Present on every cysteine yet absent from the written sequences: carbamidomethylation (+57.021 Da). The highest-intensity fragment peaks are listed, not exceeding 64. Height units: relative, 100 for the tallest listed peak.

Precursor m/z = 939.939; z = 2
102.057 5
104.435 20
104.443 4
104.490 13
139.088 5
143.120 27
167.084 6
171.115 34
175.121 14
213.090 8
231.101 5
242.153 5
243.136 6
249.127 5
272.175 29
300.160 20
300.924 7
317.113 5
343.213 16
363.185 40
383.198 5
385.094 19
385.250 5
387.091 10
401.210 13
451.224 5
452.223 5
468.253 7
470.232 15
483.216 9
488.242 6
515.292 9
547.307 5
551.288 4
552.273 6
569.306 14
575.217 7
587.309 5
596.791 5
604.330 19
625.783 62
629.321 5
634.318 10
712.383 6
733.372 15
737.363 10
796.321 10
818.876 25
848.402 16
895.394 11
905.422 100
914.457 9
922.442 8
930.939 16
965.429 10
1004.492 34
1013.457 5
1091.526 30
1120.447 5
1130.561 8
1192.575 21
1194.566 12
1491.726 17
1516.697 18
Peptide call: IEGITDLGDESDRDGMR
Match confidence: good
Calculated monoisotopic mass: 1877.8425 Da; Backbone bonds with an ion: 7 of 16; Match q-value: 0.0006; Observed mass: 1877.863 Da
Interpreted peaks: 102.057 is imm. E, 175.121 is y1, 243.136 is b2, 300.160 is b3, 363.185 is y3, 401.210 is int. EGIT, 483.216 is y8²⁺, 625.783 is y11²⁺, 629.321 is b6, 634.318 is y5, 818.876 is y15²⁺, 914.457 is b9, 930.939 is precursor-H2O²⁺, 965.429 is y8, 1120.447 is y10-NH3, 1516.697 is b14

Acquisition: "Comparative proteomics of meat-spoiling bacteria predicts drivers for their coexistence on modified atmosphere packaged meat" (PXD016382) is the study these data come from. Recorded for this sample: material: bacterial cells; medium: meat simulation medium; time: exponential growth phase. For digestion, trypsin was used. Measured on Q Exactive HF-X (HCD).